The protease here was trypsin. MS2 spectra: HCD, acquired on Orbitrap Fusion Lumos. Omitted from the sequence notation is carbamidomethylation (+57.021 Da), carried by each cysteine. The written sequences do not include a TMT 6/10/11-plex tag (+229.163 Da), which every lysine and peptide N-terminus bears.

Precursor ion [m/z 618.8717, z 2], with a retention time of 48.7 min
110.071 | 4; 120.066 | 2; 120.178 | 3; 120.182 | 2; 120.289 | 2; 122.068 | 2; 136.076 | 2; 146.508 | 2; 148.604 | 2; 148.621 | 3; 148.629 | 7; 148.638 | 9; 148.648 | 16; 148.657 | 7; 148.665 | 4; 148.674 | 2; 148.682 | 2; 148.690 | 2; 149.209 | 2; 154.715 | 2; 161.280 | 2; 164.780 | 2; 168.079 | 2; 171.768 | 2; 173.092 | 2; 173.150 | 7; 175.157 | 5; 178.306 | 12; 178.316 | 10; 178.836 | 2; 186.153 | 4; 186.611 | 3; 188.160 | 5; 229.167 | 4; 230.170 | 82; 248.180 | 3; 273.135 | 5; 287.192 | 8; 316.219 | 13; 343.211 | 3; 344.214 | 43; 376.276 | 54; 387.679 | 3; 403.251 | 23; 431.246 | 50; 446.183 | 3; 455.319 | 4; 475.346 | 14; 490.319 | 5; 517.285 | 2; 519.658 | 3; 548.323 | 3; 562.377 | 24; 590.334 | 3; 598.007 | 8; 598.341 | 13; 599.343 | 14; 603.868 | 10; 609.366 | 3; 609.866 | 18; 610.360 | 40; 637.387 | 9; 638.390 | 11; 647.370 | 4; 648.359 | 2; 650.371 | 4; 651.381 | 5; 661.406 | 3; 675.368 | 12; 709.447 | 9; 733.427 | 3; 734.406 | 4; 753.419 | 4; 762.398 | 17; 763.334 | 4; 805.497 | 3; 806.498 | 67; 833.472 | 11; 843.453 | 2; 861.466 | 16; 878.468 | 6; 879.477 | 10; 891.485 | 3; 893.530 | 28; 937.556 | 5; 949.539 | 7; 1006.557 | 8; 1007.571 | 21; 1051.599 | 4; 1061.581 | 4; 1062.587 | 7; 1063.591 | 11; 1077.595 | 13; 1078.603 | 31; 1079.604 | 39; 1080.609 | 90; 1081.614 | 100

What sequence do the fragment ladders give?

In neutral form, the 2+ precursor at m/z 618.8717 has a mass of 1235.729 Da.

We read the y series from the C-terminus, starting from water plus a proton (19.018):
y1 376.276: +357.258 = K(+229.16)
y2 475.346: +99.070 = V
y3 562.377: +87.031 = S
y4 709.447: +147.070 = F
y5 806.498: +97.051 = P
y6 893.530: +87.032 = S
From the final y ion to the whole peptide (MH+): 343.21 = N with the terminal +229.16

b ladder, starting at 1.007 for a proton, read from the N-terminus:
b1 344.214: +343.207 = N with the terminal +229.16
b2 431.246: +87.032 = S
b4 675.368: +244.122 = maybe F + P, or L/I + M; order not shown
b5 762.398: +87.030 = S
b6 861.466: +99.068 = V
The gap from the last b ion to the whole peptide (MH+, less water) is 357.26, which corresponds to K(+229.16)

Spectrum assigned to NSPFSVK (calc. 1235.728 Da).

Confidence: 99%
Marked peaks: 230.170 -> tag ion, 316.219 -> a1, 344.214 -> b1, 376.276 -> y1, 403.251 -> a2, 431.246 -> b2, 475.346 -> y2, 562.377 -> y3, 609.866 -> parent-18(2+), 610.360 -> parent-17(2+), 647.370 -> a4, 675.368 -> b4, 709.447 -> y4, 734.406 -> a5, 762.398 -> b5, 806.498 -> y5, 833.472 -> a6, 843.453 -> b6-18, 861.466 -> b6, 893.530 -> y6